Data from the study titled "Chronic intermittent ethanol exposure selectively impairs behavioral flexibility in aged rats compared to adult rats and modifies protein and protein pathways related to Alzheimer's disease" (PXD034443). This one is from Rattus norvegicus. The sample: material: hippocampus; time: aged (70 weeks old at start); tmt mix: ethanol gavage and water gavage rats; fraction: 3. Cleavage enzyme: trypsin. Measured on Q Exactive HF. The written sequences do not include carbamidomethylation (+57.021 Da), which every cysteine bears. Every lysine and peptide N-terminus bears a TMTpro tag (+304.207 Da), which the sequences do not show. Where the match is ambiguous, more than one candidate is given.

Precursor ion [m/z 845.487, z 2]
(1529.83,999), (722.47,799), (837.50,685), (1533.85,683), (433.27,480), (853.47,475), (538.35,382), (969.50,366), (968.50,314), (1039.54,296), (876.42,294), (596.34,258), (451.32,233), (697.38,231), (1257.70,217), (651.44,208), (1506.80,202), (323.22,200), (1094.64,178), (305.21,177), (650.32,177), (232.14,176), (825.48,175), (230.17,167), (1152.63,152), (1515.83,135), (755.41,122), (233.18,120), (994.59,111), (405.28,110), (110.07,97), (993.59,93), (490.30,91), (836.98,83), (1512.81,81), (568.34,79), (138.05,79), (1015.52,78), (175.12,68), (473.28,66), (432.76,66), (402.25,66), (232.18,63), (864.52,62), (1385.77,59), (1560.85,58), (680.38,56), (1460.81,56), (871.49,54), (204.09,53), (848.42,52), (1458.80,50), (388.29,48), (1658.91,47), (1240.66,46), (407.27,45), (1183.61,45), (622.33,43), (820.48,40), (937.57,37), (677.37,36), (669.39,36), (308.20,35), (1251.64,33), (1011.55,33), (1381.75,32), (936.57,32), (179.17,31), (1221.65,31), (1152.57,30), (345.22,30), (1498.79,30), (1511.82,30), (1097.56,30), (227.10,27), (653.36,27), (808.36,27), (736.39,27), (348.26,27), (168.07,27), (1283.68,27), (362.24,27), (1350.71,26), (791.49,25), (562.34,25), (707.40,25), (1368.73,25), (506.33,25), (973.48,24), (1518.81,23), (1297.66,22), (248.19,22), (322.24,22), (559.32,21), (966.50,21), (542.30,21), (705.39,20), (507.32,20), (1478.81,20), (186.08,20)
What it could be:
1. GSFTIGDAVSK, favoured, 80%
2. GSFTGIDAVSK, outside chance, 5%
The order of two neighbouring residues is in doubt.
Observed mass: 1688.959 Da
Explained peaks (top candidate):
538.35,y(2)
596.34,b(3)
451.32,y(1)
697.38,b(4)
1094.64,y(8)
305.21,intact tag
1152.63,b(9)
994.59,y(7) isotope
993.59,y(7)
568.34,a(3)
669.39,a(4)
1221.65,b(10)-H2O
362.24,b(1)